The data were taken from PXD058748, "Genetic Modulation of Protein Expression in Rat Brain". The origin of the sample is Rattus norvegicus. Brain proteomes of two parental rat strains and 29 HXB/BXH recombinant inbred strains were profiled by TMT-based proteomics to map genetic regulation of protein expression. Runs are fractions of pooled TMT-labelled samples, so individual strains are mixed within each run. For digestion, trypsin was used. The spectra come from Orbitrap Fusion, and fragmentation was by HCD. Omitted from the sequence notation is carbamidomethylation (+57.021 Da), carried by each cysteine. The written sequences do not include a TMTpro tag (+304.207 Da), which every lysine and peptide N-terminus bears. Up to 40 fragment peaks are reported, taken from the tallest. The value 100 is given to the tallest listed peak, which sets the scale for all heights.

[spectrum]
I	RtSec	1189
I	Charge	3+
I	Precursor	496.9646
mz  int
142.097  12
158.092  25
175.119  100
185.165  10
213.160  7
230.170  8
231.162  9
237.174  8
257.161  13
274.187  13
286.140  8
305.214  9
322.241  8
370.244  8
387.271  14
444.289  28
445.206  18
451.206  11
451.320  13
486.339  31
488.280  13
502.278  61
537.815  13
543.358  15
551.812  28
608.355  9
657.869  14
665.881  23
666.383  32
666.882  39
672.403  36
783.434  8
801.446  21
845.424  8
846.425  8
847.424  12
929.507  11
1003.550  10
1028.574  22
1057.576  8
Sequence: RVQEGEVLVR
Estimated probability: 99%
PTMs: only the fixed ones | Bond coverage: 8 of 9 | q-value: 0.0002 | Protein match: Hyccin PI4KA lipid kinase complex subunit 2 (Hycc2, A0ABK0LQQ4) | Position in protein: 359-368 | Protein's organism: Rattus norvegicus | Observed mass: 1487.872 Da | Stretches of unproven order: G5-E6
Ions assigned: y(1)-NH3 at 158.09, y(1) at 175.12, VL-CO internal at 185.17, VL internal at 213.16, b(1)(2+) at 231.16, y(2)-NH3 at 257.16, y(2) at 274.19, GEV internal at 286.14, intact tag at 305.21, y(3)-NH3 at 370.24, y(3) at 387.27, y(4) at 486.34, b(6)(2+) at 502.28, b(2)-NH3 at 543.36, b(7)(2+) at 551.81, b(8)(2+) at 608.36, y(6) at 672.40, y(7)-H2O at 783.43, y(7) at 801.45, y(8) at 929.51, b(6) at 1003.55, y(9) at 1028.57